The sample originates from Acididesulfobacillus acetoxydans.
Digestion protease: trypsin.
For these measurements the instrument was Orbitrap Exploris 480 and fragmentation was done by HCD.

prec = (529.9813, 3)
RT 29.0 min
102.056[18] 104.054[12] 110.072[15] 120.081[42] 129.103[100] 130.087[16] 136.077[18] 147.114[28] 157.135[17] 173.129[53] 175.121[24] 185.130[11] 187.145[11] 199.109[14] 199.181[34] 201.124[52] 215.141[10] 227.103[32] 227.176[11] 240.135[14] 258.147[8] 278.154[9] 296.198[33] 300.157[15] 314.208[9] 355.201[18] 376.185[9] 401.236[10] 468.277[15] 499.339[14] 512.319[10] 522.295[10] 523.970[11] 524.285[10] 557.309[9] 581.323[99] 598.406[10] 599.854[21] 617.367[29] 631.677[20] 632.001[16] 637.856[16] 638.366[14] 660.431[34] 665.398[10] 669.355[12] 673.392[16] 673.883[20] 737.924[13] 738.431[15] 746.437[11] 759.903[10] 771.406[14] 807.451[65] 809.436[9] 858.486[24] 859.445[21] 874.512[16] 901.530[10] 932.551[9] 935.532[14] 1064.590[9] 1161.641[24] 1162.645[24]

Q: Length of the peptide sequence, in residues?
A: It has 14 residues.

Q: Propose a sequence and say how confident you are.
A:
* LSLLPEKPGVYLMK, 99%

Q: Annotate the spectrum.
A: [(129.103, "y1-H2O"), (581.323, "y10^2+"), (807.451, "y7"), (173.129, "a2"), (201.124, "b2"), (296.198, "b3-H2O"), (147.114, "y1"), (1162.645, "y10 M+1"), (1161.641, "y10"), (102.056, "immonium E"), (355.201, "internal PEK"), (136.077, "immonium Y"), (130.087, "y1-NH3"), (637.856, "y11^2+"), (738.431, "y13^2+ M+1"), (468.277, "b9^2+"), (935.532, "y8"), (737.924, "y13^2+"), (104.054, "immonium M"), (523.970, "precursor-H2O^3+"), (524.285, "y9-NH3^2+"), (1064.590, "y9"), (278.154, "y2"), (314.208, "b3")]